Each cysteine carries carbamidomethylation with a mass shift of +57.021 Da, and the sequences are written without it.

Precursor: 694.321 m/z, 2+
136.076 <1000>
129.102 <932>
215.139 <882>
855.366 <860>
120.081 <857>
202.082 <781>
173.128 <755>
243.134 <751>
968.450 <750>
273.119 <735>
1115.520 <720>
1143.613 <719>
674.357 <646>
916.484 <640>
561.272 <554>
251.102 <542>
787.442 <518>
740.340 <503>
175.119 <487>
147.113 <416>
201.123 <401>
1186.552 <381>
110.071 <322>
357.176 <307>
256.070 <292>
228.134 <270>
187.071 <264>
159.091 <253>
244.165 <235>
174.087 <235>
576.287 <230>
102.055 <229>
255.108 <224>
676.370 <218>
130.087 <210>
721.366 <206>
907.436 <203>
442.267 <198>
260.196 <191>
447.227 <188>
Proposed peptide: NSAFLDCYIER (high)
Modified residues: only the fixed ones
Calculated mass: 1386.6238 Da
Precursor neutral mass: 1386.627 Da
Ion assignments:
E immonium: 102.055
F immonium: 120.081
Y immonium: 136.076
a2: 174.087
y1: 175.119
b2: 202.082
b3-H2O: 255.108
b3: 273.119
y5: 740.340
y6: 855.366
y7: 968.450
y8: 1115.520
y9: 1186.552

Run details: Protease: trypsin.